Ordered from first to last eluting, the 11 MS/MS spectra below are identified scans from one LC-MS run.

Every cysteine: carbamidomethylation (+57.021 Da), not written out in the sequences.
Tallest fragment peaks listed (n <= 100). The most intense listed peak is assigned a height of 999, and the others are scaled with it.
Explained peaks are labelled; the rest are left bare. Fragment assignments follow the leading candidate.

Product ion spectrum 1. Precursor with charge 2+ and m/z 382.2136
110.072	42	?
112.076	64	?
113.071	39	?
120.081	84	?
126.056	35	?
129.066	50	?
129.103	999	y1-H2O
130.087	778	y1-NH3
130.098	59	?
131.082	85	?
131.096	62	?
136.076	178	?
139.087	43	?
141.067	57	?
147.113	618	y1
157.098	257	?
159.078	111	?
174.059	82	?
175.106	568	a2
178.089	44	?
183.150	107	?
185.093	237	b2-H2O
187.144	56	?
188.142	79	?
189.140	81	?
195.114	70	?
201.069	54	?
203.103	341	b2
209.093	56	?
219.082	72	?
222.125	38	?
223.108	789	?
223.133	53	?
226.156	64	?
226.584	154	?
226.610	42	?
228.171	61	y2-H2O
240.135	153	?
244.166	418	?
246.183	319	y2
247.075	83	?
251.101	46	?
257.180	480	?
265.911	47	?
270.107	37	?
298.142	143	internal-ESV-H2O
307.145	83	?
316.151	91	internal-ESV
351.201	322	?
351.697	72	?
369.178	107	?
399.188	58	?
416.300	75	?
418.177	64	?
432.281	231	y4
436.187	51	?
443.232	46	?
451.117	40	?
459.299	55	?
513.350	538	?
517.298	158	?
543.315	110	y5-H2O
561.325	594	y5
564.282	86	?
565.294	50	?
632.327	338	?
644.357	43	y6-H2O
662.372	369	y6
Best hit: TTESVVK
Probability: 0.99
Close rivals: none

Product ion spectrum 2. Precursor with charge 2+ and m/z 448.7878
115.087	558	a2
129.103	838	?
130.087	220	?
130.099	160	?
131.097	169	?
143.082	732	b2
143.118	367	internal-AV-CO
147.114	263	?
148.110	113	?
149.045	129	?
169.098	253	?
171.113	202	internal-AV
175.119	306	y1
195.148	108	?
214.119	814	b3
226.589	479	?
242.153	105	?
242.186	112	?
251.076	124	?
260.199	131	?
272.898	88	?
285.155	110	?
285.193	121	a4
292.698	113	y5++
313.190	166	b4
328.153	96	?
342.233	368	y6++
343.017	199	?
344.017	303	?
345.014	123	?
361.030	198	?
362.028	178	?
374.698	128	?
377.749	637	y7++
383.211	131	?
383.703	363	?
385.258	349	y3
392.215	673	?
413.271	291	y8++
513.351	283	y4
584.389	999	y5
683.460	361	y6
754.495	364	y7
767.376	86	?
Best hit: AAAVAKPLR
Probability: 0.99
Close rivals: none

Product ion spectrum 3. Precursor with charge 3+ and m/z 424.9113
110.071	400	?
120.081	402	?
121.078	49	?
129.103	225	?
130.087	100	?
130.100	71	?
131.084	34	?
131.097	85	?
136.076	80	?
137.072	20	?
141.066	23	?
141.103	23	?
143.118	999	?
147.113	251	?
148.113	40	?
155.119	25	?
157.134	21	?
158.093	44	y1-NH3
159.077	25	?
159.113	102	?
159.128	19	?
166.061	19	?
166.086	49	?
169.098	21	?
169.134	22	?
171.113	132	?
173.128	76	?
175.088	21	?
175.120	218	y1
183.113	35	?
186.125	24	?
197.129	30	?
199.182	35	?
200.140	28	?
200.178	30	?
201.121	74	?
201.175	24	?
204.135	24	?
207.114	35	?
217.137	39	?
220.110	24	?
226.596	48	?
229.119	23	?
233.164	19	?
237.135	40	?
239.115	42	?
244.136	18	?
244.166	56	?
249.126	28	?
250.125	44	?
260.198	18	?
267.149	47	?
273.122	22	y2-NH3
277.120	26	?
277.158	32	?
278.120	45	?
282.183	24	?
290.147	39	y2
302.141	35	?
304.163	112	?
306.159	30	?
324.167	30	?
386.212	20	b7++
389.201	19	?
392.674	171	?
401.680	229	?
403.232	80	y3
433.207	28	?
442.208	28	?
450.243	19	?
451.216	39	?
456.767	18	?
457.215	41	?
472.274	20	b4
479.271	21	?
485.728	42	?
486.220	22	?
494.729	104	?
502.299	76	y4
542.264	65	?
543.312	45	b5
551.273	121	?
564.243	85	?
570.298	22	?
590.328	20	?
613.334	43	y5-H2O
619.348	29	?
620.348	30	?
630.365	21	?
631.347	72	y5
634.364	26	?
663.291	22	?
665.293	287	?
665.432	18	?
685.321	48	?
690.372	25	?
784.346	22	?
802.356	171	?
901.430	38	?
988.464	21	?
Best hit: KLTEAVEVIDR
Probability: 0.90
Close rivals: none
Likely interfering peptide: GLLSVHTMEER [z=3] - b2 171.11; y2 304.16; y3 433.21; y4 564.24; y5 665.29; y6 802.36

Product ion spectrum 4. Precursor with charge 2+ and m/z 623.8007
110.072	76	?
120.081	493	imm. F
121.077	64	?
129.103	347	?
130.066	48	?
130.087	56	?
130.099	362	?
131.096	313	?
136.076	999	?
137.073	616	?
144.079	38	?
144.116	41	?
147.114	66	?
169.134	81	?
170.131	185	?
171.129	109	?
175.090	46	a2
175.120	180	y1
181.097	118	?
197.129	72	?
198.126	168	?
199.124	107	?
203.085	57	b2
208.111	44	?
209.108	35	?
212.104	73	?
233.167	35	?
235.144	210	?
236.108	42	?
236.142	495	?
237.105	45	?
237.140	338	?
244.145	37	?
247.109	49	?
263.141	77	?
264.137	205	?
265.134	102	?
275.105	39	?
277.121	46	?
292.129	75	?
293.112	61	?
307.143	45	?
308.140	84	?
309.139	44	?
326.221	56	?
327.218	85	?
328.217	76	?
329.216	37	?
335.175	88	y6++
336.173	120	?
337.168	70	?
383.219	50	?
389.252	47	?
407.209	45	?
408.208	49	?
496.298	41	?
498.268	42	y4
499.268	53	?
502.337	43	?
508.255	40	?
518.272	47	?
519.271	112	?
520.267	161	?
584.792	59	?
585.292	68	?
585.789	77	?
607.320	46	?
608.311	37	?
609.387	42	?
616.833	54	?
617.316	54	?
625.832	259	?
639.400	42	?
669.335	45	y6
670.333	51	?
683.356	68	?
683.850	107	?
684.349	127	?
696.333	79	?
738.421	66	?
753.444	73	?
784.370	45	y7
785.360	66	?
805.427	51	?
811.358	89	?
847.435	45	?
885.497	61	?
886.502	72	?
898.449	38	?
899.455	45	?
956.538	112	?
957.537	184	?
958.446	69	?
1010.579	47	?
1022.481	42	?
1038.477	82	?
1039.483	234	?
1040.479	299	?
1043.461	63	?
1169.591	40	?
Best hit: MAFLDGNPPER
Probability: 0.90
Close rivals: none

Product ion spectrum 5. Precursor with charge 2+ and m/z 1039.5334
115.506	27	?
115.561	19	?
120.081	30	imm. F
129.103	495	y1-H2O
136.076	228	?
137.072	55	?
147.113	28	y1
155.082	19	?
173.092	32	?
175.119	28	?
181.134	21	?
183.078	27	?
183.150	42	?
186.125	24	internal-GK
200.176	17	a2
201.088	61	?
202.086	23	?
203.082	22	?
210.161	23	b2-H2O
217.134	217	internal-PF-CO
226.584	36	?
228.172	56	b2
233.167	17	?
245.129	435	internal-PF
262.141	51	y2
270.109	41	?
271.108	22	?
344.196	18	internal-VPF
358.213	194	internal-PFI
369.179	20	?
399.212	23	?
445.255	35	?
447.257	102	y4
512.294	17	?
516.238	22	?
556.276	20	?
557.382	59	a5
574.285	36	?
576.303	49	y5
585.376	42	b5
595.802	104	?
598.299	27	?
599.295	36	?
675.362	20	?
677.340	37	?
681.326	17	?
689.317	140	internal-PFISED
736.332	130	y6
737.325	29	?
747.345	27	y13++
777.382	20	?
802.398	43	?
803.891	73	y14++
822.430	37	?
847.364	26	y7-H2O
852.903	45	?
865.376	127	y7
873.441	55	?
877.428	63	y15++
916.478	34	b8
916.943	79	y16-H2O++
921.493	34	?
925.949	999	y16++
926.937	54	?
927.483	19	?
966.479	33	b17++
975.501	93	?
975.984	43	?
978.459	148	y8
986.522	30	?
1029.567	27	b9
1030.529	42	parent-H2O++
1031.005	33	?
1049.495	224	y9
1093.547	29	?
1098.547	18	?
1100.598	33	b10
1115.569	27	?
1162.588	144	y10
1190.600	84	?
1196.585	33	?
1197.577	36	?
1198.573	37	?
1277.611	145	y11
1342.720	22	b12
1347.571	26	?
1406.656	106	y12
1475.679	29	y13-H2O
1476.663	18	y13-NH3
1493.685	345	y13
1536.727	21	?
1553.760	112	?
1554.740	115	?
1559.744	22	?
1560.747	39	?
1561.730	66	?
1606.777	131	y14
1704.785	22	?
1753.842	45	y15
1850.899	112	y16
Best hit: KVPFISEDIALECEGKDK
Probability: 0.99
Close rivals: none

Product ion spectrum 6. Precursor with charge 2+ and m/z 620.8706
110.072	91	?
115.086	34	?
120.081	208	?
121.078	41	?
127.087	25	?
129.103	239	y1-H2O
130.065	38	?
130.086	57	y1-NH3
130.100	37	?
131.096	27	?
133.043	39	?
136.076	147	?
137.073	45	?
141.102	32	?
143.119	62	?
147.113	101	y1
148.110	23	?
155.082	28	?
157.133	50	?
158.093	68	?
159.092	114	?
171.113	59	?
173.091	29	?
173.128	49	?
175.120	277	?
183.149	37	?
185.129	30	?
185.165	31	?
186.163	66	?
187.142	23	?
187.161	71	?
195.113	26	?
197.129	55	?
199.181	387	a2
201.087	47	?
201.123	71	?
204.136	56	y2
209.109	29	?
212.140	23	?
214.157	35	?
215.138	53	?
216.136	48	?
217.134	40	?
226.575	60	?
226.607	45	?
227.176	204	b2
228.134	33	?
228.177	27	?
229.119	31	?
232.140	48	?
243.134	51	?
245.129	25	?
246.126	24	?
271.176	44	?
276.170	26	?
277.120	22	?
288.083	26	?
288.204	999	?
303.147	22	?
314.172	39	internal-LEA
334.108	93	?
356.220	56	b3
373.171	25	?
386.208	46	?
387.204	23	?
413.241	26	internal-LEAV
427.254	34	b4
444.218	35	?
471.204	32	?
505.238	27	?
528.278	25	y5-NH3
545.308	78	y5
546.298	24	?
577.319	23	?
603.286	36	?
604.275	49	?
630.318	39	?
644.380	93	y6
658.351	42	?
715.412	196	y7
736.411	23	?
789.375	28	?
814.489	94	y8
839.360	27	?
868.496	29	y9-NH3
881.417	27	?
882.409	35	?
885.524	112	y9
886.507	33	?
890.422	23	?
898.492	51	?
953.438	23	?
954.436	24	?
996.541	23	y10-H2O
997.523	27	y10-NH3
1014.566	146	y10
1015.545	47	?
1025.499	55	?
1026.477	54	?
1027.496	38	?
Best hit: LLEAVAVNNLGK
Probability: 0.99
Close rivals: none

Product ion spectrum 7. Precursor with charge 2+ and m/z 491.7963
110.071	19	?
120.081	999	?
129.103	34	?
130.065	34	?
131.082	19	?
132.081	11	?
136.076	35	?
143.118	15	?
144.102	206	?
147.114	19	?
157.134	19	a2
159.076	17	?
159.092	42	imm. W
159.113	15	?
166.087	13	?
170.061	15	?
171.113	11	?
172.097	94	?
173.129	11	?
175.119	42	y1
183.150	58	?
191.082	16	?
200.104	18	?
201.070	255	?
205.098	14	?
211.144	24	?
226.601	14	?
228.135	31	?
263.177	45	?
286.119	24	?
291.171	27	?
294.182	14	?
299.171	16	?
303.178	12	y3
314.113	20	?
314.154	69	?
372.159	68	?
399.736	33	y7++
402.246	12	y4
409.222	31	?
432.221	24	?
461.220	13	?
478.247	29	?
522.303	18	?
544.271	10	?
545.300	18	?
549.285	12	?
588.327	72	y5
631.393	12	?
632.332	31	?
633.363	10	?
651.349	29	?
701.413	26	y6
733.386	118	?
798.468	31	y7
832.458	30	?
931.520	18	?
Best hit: LAPLWVGAR
Probability: 0.90
Close rivals: none

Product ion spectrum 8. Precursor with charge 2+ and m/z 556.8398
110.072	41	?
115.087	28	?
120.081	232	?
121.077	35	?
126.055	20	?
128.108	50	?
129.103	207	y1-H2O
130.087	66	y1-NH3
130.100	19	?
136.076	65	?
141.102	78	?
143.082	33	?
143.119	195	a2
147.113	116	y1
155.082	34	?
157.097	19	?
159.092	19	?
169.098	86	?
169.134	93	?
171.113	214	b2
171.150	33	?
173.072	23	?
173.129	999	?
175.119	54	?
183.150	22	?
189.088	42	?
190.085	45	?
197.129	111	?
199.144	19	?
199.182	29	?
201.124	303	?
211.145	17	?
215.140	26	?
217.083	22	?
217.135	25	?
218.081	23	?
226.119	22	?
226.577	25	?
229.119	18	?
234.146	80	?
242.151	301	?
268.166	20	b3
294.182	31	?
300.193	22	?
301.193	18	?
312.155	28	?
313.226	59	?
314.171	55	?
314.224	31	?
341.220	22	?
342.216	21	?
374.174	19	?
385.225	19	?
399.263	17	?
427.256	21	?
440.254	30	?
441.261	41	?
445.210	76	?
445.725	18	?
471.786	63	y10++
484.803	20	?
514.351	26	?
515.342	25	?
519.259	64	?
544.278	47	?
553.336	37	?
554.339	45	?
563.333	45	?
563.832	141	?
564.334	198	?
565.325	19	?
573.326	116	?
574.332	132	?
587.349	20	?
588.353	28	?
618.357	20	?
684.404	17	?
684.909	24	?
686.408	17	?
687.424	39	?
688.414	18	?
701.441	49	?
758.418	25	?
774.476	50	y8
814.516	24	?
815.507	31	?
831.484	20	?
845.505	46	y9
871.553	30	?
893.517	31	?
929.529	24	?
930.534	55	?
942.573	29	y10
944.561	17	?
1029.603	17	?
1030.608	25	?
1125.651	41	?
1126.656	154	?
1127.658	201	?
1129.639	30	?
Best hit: GIPASLGVLGTK
Probability: 0.90
Close rivals: none

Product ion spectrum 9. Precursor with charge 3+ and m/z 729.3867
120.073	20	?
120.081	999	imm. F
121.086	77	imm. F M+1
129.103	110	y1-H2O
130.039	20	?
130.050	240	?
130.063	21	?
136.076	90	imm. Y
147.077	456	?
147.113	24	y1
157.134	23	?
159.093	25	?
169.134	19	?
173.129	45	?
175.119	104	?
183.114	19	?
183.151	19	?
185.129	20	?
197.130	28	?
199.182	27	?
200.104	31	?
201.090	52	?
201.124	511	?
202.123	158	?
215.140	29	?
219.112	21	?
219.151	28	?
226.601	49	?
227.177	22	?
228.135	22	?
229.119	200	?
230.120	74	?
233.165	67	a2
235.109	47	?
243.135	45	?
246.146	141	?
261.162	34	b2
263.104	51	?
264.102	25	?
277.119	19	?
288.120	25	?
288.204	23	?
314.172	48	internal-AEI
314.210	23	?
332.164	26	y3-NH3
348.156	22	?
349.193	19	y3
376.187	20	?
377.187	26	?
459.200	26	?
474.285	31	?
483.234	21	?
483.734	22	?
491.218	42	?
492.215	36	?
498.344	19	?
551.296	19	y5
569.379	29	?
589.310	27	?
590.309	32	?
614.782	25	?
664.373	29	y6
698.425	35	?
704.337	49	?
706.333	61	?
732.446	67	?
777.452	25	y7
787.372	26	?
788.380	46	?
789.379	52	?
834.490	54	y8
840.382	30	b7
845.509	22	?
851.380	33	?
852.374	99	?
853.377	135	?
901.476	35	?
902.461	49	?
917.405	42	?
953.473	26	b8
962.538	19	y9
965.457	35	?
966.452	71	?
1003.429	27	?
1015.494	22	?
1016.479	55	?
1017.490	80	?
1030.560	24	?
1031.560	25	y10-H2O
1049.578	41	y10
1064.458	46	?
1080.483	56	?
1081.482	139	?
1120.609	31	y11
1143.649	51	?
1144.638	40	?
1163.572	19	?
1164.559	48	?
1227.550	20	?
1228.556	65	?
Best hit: LFESYAEILASQGLLTTAMK
Probability: 0.99
Close rivals: none
Likely interfering peptide: DLFDIM[Oxidation]DDWLR [z=2] - y1 175.12; b2 229.12; y2 288.20; b3 376.19; y3 474.29; b4 491.22; y4 589.31; y5 704.34; y6 851.38

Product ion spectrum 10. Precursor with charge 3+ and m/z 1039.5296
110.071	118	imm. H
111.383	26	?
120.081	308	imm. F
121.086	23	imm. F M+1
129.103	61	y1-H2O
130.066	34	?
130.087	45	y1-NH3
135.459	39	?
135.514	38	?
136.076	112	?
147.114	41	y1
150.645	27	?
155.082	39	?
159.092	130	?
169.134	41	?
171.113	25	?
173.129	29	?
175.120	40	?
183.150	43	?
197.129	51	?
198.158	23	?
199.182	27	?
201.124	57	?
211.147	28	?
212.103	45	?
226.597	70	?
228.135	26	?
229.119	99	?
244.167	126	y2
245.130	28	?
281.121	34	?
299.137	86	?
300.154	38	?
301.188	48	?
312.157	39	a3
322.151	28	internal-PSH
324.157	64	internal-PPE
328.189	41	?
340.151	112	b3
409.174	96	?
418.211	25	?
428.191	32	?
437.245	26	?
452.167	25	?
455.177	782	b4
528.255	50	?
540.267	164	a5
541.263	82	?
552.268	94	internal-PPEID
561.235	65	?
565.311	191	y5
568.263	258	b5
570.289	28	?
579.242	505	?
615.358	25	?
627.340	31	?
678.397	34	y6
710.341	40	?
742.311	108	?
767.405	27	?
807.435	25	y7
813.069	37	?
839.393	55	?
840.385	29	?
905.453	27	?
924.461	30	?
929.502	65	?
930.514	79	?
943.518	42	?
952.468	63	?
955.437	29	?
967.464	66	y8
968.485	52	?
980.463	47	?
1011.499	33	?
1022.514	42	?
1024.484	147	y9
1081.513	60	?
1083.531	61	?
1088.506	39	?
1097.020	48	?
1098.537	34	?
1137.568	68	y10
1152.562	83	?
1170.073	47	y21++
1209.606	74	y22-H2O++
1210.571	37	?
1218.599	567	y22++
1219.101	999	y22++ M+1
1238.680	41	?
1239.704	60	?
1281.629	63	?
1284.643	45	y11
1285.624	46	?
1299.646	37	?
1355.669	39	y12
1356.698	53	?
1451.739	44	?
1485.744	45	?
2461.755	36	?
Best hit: [Gln->pyro-Glu]-QDLDLLPPEIDSAELEAFLGCELPSHPK
Probability: 0.90
Close rivals: none

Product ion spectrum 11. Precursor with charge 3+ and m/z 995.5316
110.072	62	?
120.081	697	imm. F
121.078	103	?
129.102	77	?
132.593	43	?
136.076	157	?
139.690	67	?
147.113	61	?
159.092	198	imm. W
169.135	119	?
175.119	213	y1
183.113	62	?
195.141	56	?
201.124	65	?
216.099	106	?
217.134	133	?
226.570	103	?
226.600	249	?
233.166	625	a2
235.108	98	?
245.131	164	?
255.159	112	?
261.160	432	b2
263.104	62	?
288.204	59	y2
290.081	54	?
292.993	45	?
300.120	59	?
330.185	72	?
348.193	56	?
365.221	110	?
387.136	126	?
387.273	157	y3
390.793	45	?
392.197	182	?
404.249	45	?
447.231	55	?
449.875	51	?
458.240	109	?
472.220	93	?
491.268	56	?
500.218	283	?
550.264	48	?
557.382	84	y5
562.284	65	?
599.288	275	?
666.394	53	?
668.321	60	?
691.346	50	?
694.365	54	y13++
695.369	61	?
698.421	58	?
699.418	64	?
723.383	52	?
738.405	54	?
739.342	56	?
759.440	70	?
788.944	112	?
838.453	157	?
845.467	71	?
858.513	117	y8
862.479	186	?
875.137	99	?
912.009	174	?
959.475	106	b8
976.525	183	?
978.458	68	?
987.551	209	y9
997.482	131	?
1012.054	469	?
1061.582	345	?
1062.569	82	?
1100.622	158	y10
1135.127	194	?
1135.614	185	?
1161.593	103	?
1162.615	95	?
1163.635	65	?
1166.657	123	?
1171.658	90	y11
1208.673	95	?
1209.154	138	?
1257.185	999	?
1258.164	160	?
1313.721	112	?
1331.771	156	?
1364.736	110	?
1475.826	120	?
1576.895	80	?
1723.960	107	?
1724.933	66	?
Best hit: IFAENPTWPVIEVTESAIEETAAVVLR
Probability: 0.90
Close rivals: none

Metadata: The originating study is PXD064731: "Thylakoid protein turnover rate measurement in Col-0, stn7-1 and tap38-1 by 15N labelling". Source organism: Arabidopsis thaliana. Thylakoid proteins reduced (TCEP), alkylated (iodoacetamide), trypsin in-solution digest, C18 desalting; nano-LC (Ultimate 3000, PepMap C18) on Orbitrap Exploris 240 with a long acetonitrile gradient; 15N metabolic labelling for turnover. Sample details: strain: Col-0; genotype: wild type; treatment: 15N metabolic labelling. For digestion, trypsin was used. Data were collected with HCD fragmentation on Orbitrap Exploris 240.